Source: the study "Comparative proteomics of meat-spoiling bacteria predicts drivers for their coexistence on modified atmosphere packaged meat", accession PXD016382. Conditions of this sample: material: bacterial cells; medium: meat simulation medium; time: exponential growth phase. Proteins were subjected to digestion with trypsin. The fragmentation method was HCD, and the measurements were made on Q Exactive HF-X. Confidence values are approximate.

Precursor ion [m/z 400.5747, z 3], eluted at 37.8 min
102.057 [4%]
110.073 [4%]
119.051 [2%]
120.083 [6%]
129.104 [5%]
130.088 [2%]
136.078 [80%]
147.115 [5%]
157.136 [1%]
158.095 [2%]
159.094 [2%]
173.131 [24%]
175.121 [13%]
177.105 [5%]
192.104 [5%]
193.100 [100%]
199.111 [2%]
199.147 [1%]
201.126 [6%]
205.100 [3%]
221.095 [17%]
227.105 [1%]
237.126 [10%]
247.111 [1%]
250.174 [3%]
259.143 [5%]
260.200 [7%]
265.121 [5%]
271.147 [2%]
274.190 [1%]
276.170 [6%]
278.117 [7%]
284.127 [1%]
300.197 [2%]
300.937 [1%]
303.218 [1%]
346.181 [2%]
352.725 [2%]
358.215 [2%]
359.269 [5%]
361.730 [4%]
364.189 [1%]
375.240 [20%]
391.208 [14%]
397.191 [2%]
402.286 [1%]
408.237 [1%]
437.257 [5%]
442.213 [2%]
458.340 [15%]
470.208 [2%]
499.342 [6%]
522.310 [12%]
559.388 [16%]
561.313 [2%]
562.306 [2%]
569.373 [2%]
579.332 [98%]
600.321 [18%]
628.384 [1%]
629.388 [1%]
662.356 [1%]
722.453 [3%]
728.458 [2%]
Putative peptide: TVAIVANMKPR
ID confidence: good, 90%
Mods: none | Calculated mass: 1198.6856 Da | Precursor error: +13.9 ppm
Explained peaks: 173.131 [a2], 175.121 [y1], 201.126 [b2], 158.095 [y1-NH3], 408.237 [y7^2+]